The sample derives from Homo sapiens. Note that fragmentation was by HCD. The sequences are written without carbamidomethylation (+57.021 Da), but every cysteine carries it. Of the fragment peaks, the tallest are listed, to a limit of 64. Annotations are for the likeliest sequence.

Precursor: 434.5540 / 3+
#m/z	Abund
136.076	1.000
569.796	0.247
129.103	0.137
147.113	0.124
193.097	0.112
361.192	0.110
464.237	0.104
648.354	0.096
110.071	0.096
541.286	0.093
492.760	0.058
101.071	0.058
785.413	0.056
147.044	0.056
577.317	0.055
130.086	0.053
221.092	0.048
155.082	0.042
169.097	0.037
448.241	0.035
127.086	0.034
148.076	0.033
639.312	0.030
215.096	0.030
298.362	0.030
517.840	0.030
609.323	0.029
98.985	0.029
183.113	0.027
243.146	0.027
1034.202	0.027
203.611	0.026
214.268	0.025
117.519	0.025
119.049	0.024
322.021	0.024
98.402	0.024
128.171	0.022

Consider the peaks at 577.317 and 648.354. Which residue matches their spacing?
Observed difference: 71.037. Matching residue: alanine (A). Residue mass: 71.037.

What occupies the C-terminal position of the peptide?
Residue: lysine (K).

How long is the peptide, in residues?
12 amino acid residues.

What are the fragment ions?
101.071: imm Q, 110.071: imm H, 127.086: internal-GP-CO, 129.103: y1-H2O, 130.086: y1-NH3, 136.076: imm Y, 147.113: y1, 155.082: internal-GP, 169.097: internal-PA, 193.097: a2, 221.092: b2, 361.192: y10^3, 464.237: y4, 492.760: y9^2, 541.286: y10^2, 569.796: y11^2, 577.317: y5, 648.354: y6, 785.413: y7

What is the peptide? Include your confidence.
YGPAQHAISTEK
Estimated probability: 99%